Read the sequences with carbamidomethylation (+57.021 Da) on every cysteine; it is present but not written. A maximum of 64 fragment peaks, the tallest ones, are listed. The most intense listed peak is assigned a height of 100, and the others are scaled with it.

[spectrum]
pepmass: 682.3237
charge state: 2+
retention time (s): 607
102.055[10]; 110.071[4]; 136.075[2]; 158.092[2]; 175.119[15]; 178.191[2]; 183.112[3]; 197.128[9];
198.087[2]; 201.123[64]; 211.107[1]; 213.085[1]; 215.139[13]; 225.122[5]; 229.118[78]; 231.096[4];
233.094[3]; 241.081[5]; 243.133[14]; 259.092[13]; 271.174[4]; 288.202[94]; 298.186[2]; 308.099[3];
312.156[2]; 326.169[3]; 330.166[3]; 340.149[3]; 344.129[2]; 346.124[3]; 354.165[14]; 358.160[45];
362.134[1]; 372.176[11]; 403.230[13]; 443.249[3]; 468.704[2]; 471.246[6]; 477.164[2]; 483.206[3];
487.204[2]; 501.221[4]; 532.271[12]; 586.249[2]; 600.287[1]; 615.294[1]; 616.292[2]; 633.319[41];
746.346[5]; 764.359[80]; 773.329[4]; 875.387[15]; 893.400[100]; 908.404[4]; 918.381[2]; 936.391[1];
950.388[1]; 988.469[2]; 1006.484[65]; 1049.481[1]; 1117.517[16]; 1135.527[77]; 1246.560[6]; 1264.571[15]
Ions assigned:
* 175.119 = y1 +R
* 288.202 = y2 +I
* 403.230 = y3 +D
* 532.271 = y4 +E
* 633.319 = y5 +T
* 764.359 = y6 +M
* 893.400 = y7 +E
* 1006.484 = y8 +L
* 1135.527 = y9 +E
* 1264.571 = y10 +E
* 229.118 = b2 +VE
* 358.160 = b3 +E
* 471.246 = b4 +L
* 600.287 = b5 +E
* 158.092 = y1-NH3
* 271.174 = y2-NH3
* 616.292 = y5-NH3
* 746.346 = y6-H2O
* 875.387 = y7-H2O
* 988.469 = y8-H2O
* 1117.517 = y9-H2O
* 1246.560 = y10-H2O
* 211.107 = b2-H2O
* 340.149 = b3-H2O
* 201.123 = a2
* 330.166 = a3
* 443.249 = a4
* 213.085 = int(TE-H2O)
* 215.139 = int(EL-CO)
* 225.122 = int(EL-H2O)
* 231.096 = int(TE)
* 233.094 = int(MT)
* 241.081 = int(EE-H2O)
* 243.133 = int(EL)
* 259.092 = int(EE)
* 346.124 = int(TED)
* 354.165 = int(EEL-H2O)
* 372.176 = int(EEL)
* 477.164 = int(MTED)
* 501.221 = int(EELE)
* 102.055 = imm. E
Sequences that fit:
- VEELEMTEDIR (very high, 99%)
Modifications: none; Molecular formula: C56H94N14O23S; Calculated monoisotopic mass: 1362.6337 Da; Precursor mass error: -0.6 ppm; Explained intensity: 94%; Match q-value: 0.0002; Observed mass: 1362.633 Da

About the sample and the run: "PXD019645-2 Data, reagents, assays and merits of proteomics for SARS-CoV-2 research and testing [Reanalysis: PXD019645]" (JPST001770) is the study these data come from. The proteins were cleaved with trypsin. The mass spectrometer was Orbitrap Fusion Lumos.